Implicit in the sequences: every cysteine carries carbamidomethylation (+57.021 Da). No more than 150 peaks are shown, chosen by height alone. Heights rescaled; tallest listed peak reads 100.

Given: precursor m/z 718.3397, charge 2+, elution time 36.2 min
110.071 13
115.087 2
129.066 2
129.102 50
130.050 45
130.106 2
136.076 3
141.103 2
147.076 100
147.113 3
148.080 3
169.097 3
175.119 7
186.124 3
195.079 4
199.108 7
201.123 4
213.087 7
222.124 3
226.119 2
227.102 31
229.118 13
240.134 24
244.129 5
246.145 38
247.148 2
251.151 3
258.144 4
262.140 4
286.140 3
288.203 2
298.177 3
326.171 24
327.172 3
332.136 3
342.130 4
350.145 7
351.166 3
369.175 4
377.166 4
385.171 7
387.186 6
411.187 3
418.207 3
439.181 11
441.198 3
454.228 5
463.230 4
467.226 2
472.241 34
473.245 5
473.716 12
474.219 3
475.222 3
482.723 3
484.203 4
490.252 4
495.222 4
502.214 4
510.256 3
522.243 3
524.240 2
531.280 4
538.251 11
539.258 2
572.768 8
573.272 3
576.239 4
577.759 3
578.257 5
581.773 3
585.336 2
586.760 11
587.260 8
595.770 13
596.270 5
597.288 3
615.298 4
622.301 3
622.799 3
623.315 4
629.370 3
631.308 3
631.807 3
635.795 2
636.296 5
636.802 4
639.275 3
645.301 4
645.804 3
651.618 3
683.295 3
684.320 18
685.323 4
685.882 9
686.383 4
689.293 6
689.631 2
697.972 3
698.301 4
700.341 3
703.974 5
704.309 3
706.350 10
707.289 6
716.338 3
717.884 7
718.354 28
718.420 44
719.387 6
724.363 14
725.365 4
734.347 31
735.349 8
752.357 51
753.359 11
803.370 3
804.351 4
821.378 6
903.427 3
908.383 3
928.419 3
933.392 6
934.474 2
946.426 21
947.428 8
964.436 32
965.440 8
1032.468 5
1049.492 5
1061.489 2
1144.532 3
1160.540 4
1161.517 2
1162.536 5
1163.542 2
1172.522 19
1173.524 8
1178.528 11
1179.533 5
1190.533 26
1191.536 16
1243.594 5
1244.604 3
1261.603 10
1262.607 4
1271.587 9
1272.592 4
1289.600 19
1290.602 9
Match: EKEDLHPDPEVQ
Confidence: almost certain
Mods: none | Theoretical neutral mass: 1434.6627 Da | Mass error: +1.5 ppm | Bonds covered: 9 of 11 | Protein: Neural cell adhesion molecule L1-like protein (CHL1, A0A3Q1NDP4) | Protein positions: 1132-1143 | Neutral mass: 1434.665 Da
Matched peaks: {"147.076": "y1", "246.145": "y2", "472.241": "y4", "684.320": "y6", "821.378": "y7", "1049.492": "y9", "1178.528": "y10", "258.144": "b2", "387.186": "b3", "502.214": "b4", "615.298": "b5", "752.357": "b6", "964.436": "b8", "482.723": "b8++", "1061.489": "b9", "1190.533": "b10", "595.770": "b10++", "1289.600": "b11", "645.301": "b11++", "129.066": "y1-H2O", "130.050": "y1-NH3", "229.118": "y2-NH3", "454.228": "y4-H2O", "803.370": "y7-H2O", "804.351": "y7-NH3", "1032.468": "y9-NH3", "240.134": "b2-H2O", "369.175": "b3-H2O", "484.203": "b4-H2O", "597.288": "b5-H2O", "734.347": "b6-H2O", "946.426": "b8-H2O", "473.716": "b8-H2O++", "522.243": "b9-H2O++", "1172.522": "b10-H2O", "586.760": "b10-H2O++", "1271.587": "b11-H2O", "636.296": "b11-H2O++", "474.219": "a4", "724.363": "a6", "1162.536": "a10", "1261.603": "a11", "199.108": "PE-CO internal", "213.087": "PD internal", "227.102": "PE internal", "251.151": "LH internal", "326.171": "PEV internal", "342.130": "DPE internal", "350.145": "HPD internal", "439.181": "PDPE internal", "441.198": "DPEV internal", "463.230": "DLHP internal", "495.222": "EDLH internal", "538.251": "PDPEV internal", "110.071": "immonium H", "148.080": "y1 13C", "247.148": "y2 13C", "327.172": "PEV internal 13C", "473.245": "y4 13C", "539.258": "PDPEV internal 13C", "587.260": "b10-H2O++ 13C", "596.270": "b10++ 13C", "636.802": "b11-H2O++ 13C", "645.804": "b11++ 13C", "685.323": "y6 13C", "725.365": "a6 13C", "735.349": "b6-H2O 13C", "753.359": "b6 13C", "947.428": "b8-H2O 13C", "965.440": "b8 13C", "1163.542": "a10 13C", "1173.524": "b10-H2O 13C", "1179.533": "y10 13C", "1191.536": "b10 13C", "1262.607": "a11 13C", "1272.592": "b11-H2O 13C", "1290.602": "b11 13C"}

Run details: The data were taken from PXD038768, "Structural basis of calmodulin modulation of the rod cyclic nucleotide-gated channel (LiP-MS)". Origin (species): Bos taurus. The sample: material: rod outer segment membranes. Digestion was done with trypsin. MS2 spectra: HCD, acquired on Orbitrap Exploris 480.